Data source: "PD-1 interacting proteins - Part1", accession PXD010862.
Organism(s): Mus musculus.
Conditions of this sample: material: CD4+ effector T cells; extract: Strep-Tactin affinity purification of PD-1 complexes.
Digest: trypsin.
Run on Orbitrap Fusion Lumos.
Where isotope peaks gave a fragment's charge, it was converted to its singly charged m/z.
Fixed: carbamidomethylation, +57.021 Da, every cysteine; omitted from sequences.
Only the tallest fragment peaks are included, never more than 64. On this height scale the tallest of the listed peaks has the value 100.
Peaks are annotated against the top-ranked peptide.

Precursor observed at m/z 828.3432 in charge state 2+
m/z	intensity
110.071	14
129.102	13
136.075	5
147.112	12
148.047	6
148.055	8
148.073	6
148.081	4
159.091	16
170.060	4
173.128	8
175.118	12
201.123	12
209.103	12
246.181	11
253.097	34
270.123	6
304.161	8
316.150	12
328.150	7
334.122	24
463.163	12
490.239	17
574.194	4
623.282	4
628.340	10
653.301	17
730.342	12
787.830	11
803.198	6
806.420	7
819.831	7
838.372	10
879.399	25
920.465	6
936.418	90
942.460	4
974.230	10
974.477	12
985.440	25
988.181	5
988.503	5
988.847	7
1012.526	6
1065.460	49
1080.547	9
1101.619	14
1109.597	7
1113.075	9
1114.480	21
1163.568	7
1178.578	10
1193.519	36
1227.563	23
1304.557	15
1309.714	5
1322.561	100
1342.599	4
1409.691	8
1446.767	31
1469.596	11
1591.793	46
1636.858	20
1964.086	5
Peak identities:
175.118	y1
304.161	y2
490.239	y3
653.301	y4
879.399	y6
936.418	y7
1065.460	y8
1193.519	y9
1322.561	y10
1469.596	y11
334.122	b2
463.163	b3
1304.557	y10-H2O
270.123	b2-CH4SO
574.194	b4-NH3
819.831	p-NH3(2+)
136.075	Imm-Y
159.091	Imm-W
Possible sequences:
  WM(ox)EQEGPEYWER 99%
PTMs: oxidation on M2
Calculated monoisotopic mass: 1654.6722 Da
Precursor error: -0.2 ppm
Bond coverage: 10 of 11
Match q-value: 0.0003
Precursor neutral mass: 1654.672 Da
Order not shown by the fragments: P7-E8